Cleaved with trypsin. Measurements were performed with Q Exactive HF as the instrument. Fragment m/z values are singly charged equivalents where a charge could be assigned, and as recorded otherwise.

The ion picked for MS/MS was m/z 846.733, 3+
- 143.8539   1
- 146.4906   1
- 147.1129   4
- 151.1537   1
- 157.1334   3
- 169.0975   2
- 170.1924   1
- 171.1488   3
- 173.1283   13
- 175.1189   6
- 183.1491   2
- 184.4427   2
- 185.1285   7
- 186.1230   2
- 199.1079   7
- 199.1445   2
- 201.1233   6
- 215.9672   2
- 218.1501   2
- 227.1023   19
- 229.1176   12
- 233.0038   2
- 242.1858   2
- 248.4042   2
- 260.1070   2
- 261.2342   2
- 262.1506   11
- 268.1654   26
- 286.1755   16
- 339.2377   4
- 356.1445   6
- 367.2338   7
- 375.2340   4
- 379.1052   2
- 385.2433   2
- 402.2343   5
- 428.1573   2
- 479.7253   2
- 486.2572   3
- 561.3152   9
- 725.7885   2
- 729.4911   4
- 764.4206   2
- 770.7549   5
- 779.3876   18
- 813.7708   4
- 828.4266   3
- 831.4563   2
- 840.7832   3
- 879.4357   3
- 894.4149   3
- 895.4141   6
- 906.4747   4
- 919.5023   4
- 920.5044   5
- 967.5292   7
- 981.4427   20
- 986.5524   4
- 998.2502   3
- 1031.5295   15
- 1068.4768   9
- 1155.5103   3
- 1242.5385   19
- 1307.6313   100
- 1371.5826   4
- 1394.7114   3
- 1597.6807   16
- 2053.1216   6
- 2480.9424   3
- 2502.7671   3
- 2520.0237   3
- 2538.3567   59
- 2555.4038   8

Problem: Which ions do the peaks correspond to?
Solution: 175.1189 is y1+, 262.1506 is y2+, 375.2340 is y3+, 561.3152 is y4+, 779.3876 is y6+, 894.4149 is y7+, 981.4427 is y8+, 1068.4768 is y9+, 1155.5103 is y10+, 1242.5385 is y11+, 1371.5826 is y12+, 1597.6807 is y14+, 199.1445 is b2+, 828.4266 is b8+, 171.1488 is a2+, 356.1445 is internal PEE

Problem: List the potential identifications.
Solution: VVEGMQLALPEESSSSDSMWLSR
Probability: 0.99

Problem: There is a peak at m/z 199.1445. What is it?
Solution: For m/z 199.1445, the assignment is b2+: the first 2 residues (VV), charge 1+.